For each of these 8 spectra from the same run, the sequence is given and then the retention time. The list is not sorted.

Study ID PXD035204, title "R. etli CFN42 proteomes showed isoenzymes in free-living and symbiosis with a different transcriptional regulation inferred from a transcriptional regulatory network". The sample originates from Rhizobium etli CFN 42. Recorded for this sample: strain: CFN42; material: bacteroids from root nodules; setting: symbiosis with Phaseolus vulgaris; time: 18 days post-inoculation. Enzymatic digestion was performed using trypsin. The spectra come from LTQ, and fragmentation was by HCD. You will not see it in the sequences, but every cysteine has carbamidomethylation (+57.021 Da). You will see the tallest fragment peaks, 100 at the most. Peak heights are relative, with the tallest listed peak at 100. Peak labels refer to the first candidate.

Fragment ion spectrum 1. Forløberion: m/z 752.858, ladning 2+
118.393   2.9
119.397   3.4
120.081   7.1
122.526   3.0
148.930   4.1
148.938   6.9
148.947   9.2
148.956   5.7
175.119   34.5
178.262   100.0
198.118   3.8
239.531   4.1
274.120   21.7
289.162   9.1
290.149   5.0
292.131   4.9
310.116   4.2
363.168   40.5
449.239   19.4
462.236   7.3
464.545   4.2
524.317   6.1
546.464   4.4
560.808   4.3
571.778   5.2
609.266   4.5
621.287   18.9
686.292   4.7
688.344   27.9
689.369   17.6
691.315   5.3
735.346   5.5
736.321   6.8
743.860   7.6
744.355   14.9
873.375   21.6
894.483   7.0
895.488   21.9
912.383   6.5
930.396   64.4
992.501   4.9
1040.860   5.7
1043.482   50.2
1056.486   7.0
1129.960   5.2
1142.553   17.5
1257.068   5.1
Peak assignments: 175.119 -> y1 +R, 449.239 -> y3 +HH, 621.287 -> y5 +GD, 736.321 -> y6 +D, 873.375 -> y7 +H, 930.396 -> y8 +G, 1043.482 -> y9 +L, 1142.553 -> y10 +V, 571.778 -> y10^2+, 292.131 -> b3 +GSF, 363.168 -> b4 +A, 462.236 -> b5 +V, 1056.486 -> b11, 912.383 -> y8-H2O, 274.120 -> b3-H2O, 743.860 -> prec-H2O^2+, 310.116 -> internal GHD, 120.081 -> F immonium
Putative peptide: GSFAVLGHDGDHHR
Probability: 99%
Competing matches: nothing close
tR = 38.3 min

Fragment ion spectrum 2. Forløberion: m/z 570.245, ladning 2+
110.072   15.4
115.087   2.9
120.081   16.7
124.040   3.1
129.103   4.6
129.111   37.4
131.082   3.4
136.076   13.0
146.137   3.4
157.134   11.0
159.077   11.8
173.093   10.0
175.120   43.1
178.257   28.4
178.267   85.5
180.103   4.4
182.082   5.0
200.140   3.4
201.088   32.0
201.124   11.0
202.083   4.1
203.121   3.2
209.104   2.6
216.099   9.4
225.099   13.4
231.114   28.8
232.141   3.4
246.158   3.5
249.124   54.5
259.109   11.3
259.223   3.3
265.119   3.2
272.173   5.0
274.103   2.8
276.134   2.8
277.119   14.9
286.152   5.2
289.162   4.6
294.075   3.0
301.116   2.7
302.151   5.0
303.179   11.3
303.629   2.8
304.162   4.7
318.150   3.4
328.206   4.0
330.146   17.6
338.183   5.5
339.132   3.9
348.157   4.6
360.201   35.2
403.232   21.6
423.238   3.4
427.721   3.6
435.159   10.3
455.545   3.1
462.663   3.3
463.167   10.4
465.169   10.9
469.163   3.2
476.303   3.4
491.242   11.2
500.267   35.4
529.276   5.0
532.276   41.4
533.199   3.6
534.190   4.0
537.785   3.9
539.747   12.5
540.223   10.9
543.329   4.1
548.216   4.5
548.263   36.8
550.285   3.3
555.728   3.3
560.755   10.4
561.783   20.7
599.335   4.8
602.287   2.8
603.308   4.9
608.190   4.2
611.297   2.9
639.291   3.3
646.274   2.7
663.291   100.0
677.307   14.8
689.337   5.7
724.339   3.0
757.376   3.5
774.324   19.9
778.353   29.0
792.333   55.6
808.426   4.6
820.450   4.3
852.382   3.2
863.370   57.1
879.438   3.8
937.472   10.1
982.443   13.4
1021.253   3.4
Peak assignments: 175.120 -> y1 +R, 246.158 -> y2 +A, 303.179 -> y3 +G, 360.201 -> y4 +G, 491.242 -> y5 +M, 548.263 -> y6 +G, 663.291 -> y7 +N[+0.9840], 792.333 -> y8 +E, 863.370 -> y9 +A, 277.119 -> b2 +EF, 348.157 -> b3 +A, 286.152 -> y3-NH3, 774.324 -> y8-H2O, 259.109 -> b2-H2O, 330.146 -> b3-H2O, 249.124 -> a2, 120.081 -> F immonium
Putative peptide: EFAEN[+0.9840]GMGGAR
Probability: 99%
Competing matches: nothing close
tR = 54.5 min

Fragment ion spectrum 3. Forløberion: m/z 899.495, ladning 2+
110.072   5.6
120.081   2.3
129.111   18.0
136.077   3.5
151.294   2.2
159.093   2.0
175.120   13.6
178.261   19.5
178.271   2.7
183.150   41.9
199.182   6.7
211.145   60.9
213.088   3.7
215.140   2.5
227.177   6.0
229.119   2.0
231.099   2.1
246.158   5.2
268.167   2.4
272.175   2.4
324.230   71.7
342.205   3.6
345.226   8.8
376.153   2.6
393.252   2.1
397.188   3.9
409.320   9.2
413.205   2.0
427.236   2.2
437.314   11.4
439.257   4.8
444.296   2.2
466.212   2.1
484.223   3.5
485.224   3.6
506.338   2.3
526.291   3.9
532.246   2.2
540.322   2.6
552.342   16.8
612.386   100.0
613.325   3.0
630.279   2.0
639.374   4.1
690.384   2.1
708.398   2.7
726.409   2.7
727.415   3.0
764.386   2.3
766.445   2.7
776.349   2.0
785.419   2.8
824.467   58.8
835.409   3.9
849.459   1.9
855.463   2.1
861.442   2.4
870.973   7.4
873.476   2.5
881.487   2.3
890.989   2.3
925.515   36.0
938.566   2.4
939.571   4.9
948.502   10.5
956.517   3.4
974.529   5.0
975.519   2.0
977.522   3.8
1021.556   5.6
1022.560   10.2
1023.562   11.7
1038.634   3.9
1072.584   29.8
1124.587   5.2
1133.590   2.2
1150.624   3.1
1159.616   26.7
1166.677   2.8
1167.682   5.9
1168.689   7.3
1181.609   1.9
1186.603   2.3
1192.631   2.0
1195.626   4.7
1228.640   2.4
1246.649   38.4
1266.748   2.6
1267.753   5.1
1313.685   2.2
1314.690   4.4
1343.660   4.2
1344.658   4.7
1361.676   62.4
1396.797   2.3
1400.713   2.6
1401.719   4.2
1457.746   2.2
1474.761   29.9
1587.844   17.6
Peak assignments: 175.120 -> y1 +R, 246.158 -> y2 +A, 345.226 -> y3 +V, 444.296 -> y4 +V, 612.386 -> y6 +PA, 727.415 -> y7 +D, 824.467 -> y8 +P, 925.515 -> y9 +T, 1072.584 -> y10 +F, 1159.616 -> y11 +S, 1246.649 -> y12 +S, 1361.676 -> y13 +D, 1474.761 -> y14 +I, 1587.844 -> y15 +L, 211.145 -> b2 +PI, 324.230 -> b3 +L, 437.314 -> b4 +I, 552.342 -> b5 +D, 639.374 -> b6 +S, 726.409 -> b7 +S, 873.476 -> b8 +F, 974.529 -> b9 +T, 1186.603 -> b11 +PD, 1228.640 -> y12-H2O, 1343.660 -> y13-H2O, 1344.658 -> y13-NH3, 1457.746 -> y14-NH3, 785.419 -> y15-H2O^2+, 708.398 -> b7-H2O, 855.463 -> b8-H2O, 956.517 -> b9-H2O, 183.150 -> a2, 409.320 -> a4, 890.989 -> prec-NH3^2+, 199.182 -> internal IL-CO, 213.088 -> internal PD, 227.177 -> internal IL, 229.119 -> internal ID, 268.167 -> internal PAV, 342.205 -> internal LID, 120.081 -> F immonium
Putative peptide: PILIDSSFTPDPAVVAR
Probability: 99%
Competing matches: nothing close
tR = 156.3 min

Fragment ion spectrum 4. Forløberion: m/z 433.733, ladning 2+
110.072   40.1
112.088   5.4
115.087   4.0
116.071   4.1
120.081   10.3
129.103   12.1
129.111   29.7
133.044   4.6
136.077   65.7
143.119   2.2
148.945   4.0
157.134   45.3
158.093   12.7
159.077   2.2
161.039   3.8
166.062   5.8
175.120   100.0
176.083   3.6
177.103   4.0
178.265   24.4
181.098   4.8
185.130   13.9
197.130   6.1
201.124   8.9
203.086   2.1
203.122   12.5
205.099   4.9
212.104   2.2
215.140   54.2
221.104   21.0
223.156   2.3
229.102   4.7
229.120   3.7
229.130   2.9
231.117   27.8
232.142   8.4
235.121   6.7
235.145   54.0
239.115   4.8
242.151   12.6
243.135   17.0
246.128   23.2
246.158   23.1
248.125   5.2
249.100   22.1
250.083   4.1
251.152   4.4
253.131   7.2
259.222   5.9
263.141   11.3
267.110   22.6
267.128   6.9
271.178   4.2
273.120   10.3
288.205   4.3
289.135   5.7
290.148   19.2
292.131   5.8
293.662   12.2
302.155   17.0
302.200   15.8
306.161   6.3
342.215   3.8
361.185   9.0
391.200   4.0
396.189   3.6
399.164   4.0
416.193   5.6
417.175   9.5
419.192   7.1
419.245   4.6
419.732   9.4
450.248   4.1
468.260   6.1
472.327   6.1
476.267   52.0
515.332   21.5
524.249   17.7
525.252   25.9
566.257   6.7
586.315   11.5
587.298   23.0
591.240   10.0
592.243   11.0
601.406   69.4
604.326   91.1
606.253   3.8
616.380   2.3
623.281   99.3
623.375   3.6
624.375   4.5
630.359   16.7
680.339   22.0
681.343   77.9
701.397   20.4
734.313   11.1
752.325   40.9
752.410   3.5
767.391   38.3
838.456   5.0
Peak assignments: 175.120 -> y1 +R, 306.161 -> y2 +M, 419.245 -> y3 +I, 476.267 -> y4 +G, 604.326 -> y5 +Q, 767.391 -> y6 +Y, 263.141 -> b2 +VY, 391.200 -> b3 +Q, 158.093 -> y1-NH3, 289.135 -> y2-NH3, 587.298 -> y5-NH3, 235.145 -> a2, 302.155 -> internal GIM, 112.088 -> R-NH3 immonium, 136.077 -> Y immonium
Putative peptide: VYQGIMR
Probability: 99%
Competing matches: nothing close
tR = 52.7 min

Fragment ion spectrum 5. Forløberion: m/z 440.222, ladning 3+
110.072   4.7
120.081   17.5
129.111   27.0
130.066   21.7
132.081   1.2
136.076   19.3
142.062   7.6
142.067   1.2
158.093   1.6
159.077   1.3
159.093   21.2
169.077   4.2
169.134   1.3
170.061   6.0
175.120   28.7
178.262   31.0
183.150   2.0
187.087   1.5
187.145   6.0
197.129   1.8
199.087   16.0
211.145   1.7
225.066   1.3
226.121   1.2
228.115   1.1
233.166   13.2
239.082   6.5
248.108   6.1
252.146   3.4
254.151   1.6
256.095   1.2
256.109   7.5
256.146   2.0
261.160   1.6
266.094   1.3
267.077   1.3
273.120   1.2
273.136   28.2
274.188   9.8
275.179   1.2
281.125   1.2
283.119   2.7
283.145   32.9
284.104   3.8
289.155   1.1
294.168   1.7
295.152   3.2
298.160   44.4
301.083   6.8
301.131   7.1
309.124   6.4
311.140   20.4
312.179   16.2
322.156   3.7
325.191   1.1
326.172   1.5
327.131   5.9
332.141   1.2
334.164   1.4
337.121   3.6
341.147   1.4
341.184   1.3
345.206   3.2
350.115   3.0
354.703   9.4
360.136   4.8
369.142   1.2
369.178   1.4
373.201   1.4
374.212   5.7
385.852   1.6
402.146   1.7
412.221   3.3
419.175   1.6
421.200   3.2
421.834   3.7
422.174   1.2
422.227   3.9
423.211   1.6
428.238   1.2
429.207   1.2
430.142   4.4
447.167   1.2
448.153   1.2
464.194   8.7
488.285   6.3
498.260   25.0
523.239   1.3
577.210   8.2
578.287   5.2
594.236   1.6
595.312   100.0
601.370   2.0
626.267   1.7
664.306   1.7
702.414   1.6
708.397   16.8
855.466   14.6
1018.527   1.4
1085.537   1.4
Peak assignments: 175.120 -> y1 +R, 312.179 -> y2 +H, 498.260 -> y3 +W, 595.312 -> y4 +P, 298.160 -> y4^2+, 708.397 -> y5 +L, 354.703 -> y5^2+, 855.466 -> y6 +F, 428.238 -> y6^2+, 1018.527 -> y7 +Y, 301.131 -> b2 +NW, 464.194 -> b3 +Y, 158.093 -> y1-NH3, 294.168 -> y2-H2O, 295.152 -> y2-NH3, 578.287 -> y4-NH3, 283.119 -> b2-H2O, 284.104 -> b2-NH3, 447.167 -> b3-NH3, 594.236 -> b4-NH3, 273.136 -> a2, 183.150 -> internal LP-CO, 211.145 -> internal LP, 233.166 -> internal FL-CO, 261.160 -> internal FL, 283.145 -> internal YF-CO, 311.140 -> internal YF, 421.200 -> internal PWH, 110.072 -> H immonium, 120.081 -> F immonium, 136.076 -> Y immonium, 159.093 -> W immonium
Putative peptide: NWYFLPWHR
Probability: 99%
Competing matches: nothing close
tR = 144.1 min

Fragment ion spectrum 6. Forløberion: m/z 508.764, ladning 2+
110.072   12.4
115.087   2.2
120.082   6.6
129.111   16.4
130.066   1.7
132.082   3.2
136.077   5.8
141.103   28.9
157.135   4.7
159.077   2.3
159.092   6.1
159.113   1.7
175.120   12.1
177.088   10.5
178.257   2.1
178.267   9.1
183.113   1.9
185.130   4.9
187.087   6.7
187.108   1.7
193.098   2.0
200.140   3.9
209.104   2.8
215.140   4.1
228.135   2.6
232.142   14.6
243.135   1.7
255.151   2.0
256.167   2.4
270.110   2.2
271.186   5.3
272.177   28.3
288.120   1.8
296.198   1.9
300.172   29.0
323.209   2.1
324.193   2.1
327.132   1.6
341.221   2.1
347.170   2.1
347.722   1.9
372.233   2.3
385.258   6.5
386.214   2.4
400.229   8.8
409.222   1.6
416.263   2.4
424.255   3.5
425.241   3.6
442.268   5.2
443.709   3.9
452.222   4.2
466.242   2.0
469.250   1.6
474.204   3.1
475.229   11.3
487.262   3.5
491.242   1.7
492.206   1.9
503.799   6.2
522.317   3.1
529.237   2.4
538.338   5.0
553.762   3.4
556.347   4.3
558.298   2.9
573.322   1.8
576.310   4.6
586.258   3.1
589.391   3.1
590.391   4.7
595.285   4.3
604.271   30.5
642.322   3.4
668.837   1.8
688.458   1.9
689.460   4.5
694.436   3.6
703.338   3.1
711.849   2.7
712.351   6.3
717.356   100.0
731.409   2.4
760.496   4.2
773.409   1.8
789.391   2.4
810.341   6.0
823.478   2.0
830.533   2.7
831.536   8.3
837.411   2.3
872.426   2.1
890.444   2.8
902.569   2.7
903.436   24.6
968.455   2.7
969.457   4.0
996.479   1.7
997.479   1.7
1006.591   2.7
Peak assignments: 175.120 -> y1 +R, 232.142 -> y2 +G, 347.170 -> y3 +N[+0.9840], 475.229 -> y4 +Q, 604.271 -> y5 +E, 717.356 -> y6 +L, 903.436 -> y7 +W, 452.222 -> y7^2+, 300.172 -> b2 +IW, 586.258 -> y5-H2O, 443.709 -> y7-NH3^2+, 272.177 -> a2, 385.258 -> a3, 215.140 -> internal LE-CO, 243.135 -> internal LE, 159.092 -> W immonium
Putative peptide: IWLEQN[+0.9840]GR
Probability: 98%
Competing matches: nothing close
tR = 79.3 min

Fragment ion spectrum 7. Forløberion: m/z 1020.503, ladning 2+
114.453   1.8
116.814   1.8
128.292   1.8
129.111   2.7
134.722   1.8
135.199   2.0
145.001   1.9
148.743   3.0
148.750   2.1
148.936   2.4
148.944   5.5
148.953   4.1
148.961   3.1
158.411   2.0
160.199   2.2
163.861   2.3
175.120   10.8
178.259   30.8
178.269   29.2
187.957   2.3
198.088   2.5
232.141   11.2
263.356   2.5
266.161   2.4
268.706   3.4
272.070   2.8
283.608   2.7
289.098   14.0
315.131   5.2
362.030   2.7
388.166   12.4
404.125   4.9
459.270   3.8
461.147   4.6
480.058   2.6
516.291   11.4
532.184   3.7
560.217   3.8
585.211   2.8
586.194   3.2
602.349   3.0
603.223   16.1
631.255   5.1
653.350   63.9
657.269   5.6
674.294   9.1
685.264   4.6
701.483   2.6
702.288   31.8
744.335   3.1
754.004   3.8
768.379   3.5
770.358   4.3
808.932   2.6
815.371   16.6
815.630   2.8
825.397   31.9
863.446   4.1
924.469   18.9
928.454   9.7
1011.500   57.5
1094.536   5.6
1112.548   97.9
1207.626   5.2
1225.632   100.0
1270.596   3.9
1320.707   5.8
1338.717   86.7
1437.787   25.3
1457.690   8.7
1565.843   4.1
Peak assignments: 175.120 -> y1 +R, 232.141 -> y2 +G, 459.270 -> y4 +NI, 516.291 -> y5 +G, 653.350 -> y6 +H, 768.379 -> y7 +D, 825.397 -> y8 +G, 924.469 -> y9 +V, 1011.500 -> y10 +S, 1112.548 -> y11 +T, 1225.632 -> y12 +L, 1338.717 -> y13 +I, 1437.787 -> y14 +V, 1565.843 -> y15 +Q, 863.446 -> y16^2+ +C, 315.131 -> b4, 603.223 -> b6 +CQ, 702.288 -> b7 +V, 815.371 -> b8 +I, 928.454 -> b9 +L, 1094.536 -> y11-H2O, 1207.626 -> y12-H2O, 1320.707 -> y13-H2O, 585.211 -> b6-H2O, 586.194 -> b6-NH3, 685.264 -> b7-NH3, 674.294 -> a7, 289.098 -> internal CQ, 388.166 -> internal CQV, 404.125 -> internal DCQ, 461.147 -> internal GDCQ
Putative peptide: AAGDCQVILTSVGDHGNIGR
Probability: 99%
Competing matches: nothing close
tR = 97.2 min

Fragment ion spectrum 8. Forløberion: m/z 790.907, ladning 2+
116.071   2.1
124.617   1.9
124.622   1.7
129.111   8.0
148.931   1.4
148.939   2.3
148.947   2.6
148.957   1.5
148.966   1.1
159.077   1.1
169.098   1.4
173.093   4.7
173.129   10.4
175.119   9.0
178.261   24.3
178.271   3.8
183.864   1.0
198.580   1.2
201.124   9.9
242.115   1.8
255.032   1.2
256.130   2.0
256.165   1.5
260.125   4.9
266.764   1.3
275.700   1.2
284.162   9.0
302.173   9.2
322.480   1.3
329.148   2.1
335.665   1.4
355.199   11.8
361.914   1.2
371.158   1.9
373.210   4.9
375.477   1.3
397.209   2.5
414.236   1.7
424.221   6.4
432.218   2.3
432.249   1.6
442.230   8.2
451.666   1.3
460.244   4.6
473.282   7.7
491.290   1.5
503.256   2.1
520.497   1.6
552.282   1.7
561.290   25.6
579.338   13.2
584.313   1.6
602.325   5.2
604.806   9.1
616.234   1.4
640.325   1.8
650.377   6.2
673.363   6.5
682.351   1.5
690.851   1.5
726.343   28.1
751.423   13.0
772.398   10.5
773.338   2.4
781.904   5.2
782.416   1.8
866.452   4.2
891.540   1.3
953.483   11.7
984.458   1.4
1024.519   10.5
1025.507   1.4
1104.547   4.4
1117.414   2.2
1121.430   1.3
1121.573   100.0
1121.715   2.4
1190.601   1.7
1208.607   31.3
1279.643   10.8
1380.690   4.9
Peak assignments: 175.119 -> y1 +R, 579.338 -> y5, 650.377 -> y6 +A, 751.423 -> y7 +T, 866.452 -> y8 +D, 953.483 -> y9 +S, 1024.519 -> y10 +A, 1121.573 -> y11 +P, 561.290 -> y11^2+, 1208.607 -> y12 +S, 604.806 -> y12^2+, 1279.643 -> y13 +A, 640.325 -> y13^2+, 1380.690 -> y14 +T, 690.851 -> y14^2+, 201.124 -> b2 +SL, 302.173 -> b3 +T, 373.210 -> b4 +A, 460.244 -> b5 +S, 1104.547 -> y11-NH3, 552.282 -> y11-H2O^2+, 1190.601 -> y12-H2O, 284.162 -> b3-H2O, 355.199 -> b4-H2O, 442.230 -> b5-H2O, 984.458 -> b11-H2O, 173.129 -> a2, 432.249 -> a5, 781.904 -> prec-H2O^2+, 159.077 -> internal AS, 169.098 -> internal PA, 173.093 -> internal TA, 242.115 -> internal TAS-H2O, 256.130 -> internal ASP, 260.125 -> internal TAS, 371.158 -> internal PASD
Putative peptide: SLTASPASDTAPHGIR
Probability: 99%
Competing matches: nothing close
tR = 56.4 min